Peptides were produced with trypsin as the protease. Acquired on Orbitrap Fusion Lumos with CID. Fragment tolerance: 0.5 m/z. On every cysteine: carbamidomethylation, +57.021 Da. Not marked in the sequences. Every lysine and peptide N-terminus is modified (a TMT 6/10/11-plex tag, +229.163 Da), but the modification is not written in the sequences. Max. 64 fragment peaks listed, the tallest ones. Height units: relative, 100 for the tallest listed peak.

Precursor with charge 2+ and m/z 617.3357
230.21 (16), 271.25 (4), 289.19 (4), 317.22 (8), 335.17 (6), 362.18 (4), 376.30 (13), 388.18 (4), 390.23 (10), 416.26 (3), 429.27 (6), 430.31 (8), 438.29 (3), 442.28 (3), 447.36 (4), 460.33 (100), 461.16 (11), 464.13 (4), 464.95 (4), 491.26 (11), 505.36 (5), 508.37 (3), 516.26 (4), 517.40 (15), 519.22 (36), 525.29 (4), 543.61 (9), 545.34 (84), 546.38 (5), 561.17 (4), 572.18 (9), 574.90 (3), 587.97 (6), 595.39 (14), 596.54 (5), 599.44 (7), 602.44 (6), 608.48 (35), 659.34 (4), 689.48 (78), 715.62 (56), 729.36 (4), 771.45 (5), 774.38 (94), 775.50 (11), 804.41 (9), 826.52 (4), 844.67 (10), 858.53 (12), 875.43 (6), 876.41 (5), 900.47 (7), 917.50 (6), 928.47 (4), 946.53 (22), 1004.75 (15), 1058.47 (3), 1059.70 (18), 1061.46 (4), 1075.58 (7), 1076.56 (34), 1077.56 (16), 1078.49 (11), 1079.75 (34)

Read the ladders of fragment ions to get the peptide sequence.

Precursor m/z = 617.3357, charge = 2+, neutral mass = 1232.657 Da.

From a start of water plus a proton (19.018), the y ions read from the C-terminal end:
y? 460.33: +441.31 = an open gap
y? 689.48: +229.15 = perhaps D + N, or Q + T (order unknown)
y? 804.41: +114.93 = D
y? 917.50: +113.09 = L/I
Last y ion to MH+: 316.16 = S with the terminal +229.16

b series, N-terminal end first, starting from the mass of a proton (1.007):
b1 317.22: +316.21 = S with the terminal +229.16
b2 430.31: +113.09 = L/I
b3 545.34: +115.03 = D
b4 602.44: +57.10 = G
b5 659.34: +56.90 = G
b6 774.38: +115.04 = D
b7 875.43: +101.05 = T
b8 946.53: +71.10 = A
b9 1059.70: +113.17 = L/I
From the end of the b ladder to the whole peptide (MH+, less water): 155.95 = R

The match is the peptide SLDGGDTAIR. Its calculated mass is 1232.656 Da. These steps cannot tell L from I.

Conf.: 99%
Peak annotations: y2-NH3 (271.25), a1 (289.19), b1 (317.22), b2 (430.31), y4-H2O (442.28), y4 (460.33), y4 isotope (461.16), a3 (517.40), b3 (545.34), b3 isotope (546.38), b4 (602.44), prec-H2O(2+) (608.48), b5 (659.34), y7 (689.48), b6 (774.38), b6 isotope (775.50), y8 (804.41), b7 (875.43), y9-NH3 (900.47), y9 (917.50), b8-H2O (928.47), b8 (946.53), b9 (1059.70)